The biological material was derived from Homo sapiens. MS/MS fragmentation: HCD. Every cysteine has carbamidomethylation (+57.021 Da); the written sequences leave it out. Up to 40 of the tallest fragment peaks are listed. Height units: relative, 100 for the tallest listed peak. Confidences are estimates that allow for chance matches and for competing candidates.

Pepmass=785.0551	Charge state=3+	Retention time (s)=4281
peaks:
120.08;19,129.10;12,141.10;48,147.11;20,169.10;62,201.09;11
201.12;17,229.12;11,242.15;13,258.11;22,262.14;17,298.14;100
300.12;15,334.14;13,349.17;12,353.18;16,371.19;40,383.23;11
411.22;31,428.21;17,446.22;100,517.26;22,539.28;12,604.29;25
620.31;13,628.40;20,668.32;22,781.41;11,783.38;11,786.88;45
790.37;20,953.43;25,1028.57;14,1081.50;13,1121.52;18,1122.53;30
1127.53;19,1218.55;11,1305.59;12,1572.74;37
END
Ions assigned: 147.11 is y1 +K; 262.14 is y2 +D; 349.17 is y3 +S; 446.22 is y4 +P; 517.26 is y5 +A; 604.29 is y6 +S; 790.37 is y7 +W; 953.43 is y8 +Y; 1081.50 is y9 +Q; 1218.55 is y10 +H; 1305.59 is y11 +S; 1572.74 is y14 +PGL; 786.88 is y14++; 169.10 is b2 +PA; 298.14 is b3 +E; 411.22 is b4 +L; 539.28 is b5 +Q; 668.32 is b6 +E; 781.41 is b7 +L; 129.10 is y1-H2O; 428.21 is y4-H2O; 141.10 is a2; 383.23 is a4; 201.09 is internal-AE; 201.12 is internal-LS; 242.15 is internal-LQ; 258.11 is internal-QE; 300.12 is internal-PSD; 353.18 is internal-ELQ-H2O; 371.19 is internal-ELQ; 620.31 is internal-PGLSHQ
Matches:
1. PAELQELPGLSHQYWSAPSDK | 0.99
Modifications: none | Chemical formula: C106H157N27O34 | Calculated monoisotopic mass: 2352.1386 Da | Error: +2.1 ppm | Backbone bonds with an ion: 17 of 20 | From protein: DNA repair nuclease/redox regulator APEX1 (APEX1, P27695) | Neutral mass: 2352.143 Da | Order not shown by the fragments: P1-A2, P8-L10